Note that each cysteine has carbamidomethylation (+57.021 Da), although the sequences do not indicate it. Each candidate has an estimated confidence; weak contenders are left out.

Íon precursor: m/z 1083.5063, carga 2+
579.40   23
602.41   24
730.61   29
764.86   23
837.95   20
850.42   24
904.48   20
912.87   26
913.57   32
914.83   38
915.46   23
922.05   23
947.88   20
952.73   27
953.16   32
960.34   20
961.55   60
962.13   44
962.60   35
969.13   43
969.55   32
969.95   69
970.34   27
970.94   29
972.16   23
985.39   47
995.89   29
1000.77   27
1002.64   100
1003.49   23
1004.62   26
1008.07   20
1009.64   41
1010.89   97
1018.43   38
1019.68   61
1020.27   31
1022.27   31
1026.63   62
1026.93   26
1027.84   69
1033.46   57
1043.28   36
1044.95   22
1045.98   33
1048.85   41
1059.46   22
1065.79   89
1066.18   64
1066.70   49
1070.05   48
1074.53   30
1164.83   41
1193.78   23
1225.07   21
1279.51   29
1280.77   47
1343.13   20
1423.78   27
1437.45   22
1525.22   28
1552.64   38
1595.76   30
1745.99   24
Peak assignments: y7 = 730.61, y10 +GYD = 1065.79, y11 +V = 1164.83, y17(2+) = 961.55, b8 = 1002.64, y17-H2O(2+) = 952.73, p-H2O(2+) = 1074.53, b8 13C = 1003.49
Best match: EDEERLDDVGYDDVGGVRK
Reliability: 0.90
PTMs: none
Calculated monoisotopic mass: 2164.9873 Da
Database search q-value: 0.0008
Neutral mass: 2164.998 Da
Order not fixed by the main ion series: E1-D2, E3-D8, G10-D12, D13-K19

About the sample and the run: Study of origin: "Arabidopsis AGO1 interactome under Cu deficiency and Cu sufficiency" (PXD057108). Species sampled: Arabidopsis thaliana. Conditions of this sample: strain: Col-0; material: seedlings; time: 12 days growth; extract: Strep-Tactin affinity purification of TST-AGO1 complexes. Enzymatic digestion was performed using trypsin. Setup: Orbitrap Fusion, CID. Fragments were measured at unit resolution, so match them within 0.5 m/z.